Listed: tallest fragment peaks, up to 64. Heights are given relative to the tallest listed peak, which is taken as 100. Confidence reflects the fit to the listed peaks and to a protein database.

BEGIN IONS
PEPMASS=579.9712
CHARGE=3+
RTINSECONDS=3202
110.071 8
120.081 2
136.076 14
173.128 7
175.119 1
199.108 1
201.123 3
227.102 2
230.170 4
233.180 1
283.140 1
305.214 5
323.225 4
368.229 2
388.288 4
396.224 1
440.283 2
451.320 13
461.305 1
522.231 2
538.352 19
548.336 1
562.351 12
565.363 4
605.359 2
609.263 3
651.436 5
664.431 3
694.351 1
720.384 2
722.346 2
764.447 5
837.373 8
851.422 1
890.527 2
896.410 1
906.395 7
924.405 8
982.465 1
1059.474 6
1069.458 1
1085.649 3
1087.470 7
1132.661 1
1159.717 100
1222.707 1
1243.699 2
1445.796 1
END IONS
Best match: SRYDSIDSYLSK(tmtpro)
Chance of being right: 0.99
PTMs: a TMTpro tag on K12
Theoretical neutral mass: 1736.8906 Da
Matched intensity: 35%
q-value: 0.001
Taxon: Rattus norvegicus
Precursor neutral mass: 1736.892 Da
Residues whose order the peaks leave open: S1-D4
Identified fragments: y2 at 538.35, imm Y at 136.08, y1 at 451.32, b8 at 924.41, b7 at 837.37, b8-H2O at 906.40, b9 at 1087.47, a9 at 1059.47, cleaved tag at 305.21, y3 at 651.44, b5 at 609.26, b6 at 722.35, b4 at 522.23, a6 at 694.35, b9-H2O at 1069.46, a8 at 896.41

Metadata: Species sampled: Rattus norvegicus. Recorded for this sample: material: hippocampus; time: young adult (8 weeks old at start); tmt mix: ethanol gavage and water gavage rats; fraction: 20. Protein cleavage by trypsin. Mass spectrometer: Q Exactive HF.